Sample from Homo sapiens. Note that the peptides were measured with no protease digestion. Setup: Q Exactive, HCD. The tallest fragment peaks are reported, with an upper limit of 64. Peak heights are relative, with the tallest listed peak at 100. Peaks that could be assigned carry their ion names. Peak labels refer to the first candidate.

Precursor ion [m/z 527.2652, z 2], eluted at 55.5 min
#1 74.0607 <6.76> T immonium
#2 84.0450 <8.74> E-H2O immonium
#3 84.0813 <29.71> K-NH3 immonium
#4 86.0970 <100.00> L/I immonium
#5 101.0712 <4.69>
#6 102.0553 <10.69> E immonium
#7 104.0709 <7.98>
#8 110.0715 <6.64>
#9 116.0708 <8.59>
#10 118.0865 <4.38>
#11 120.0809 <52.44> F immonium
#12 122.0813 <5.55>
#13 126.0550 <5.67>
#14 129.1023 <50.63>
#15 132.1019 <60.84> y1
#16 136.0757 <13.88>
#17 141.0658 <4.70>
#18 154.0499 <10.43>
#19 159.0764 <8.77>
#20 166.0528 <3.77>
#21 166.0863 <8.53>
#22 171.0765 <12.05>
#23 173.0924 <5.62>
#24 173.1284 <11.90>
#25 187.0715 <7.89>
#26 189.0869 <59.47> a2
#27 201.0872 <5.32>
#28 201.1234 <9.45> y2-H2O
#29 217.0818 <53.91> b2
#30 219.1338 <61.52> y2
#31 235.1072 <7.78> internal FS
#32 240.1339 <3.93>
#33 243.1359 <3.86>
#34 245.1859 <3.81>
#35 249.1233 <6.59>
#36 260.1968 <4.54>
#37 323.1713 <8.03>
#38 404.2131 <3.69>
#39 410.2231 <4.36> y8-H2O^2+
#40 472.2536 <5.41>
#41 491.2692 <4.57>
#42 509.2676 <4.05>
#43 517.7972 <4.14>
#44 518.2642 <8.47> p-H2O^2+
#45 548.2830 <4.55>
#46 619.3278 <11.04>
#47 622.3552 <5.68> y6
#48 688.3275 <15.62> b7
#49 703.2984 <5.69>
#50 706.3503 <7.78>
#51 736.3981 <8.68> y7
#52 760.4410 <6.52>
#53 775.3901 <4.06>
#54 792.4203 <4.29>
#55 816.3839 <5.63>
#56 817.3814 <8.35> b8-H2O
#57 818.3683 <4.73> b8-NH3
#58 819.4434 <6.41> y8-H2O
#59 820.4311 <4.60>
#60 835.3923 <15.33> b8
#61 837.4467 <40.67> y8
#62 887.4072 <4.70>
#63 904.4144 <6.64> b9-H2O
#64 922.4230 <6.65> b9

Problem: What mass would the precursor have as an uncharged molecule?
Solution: 1052.516 Da, calculated as (m/z − 1.00728) × 2.

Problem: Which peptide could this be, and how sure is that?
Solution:
  SETNKGAFSL, probability 99%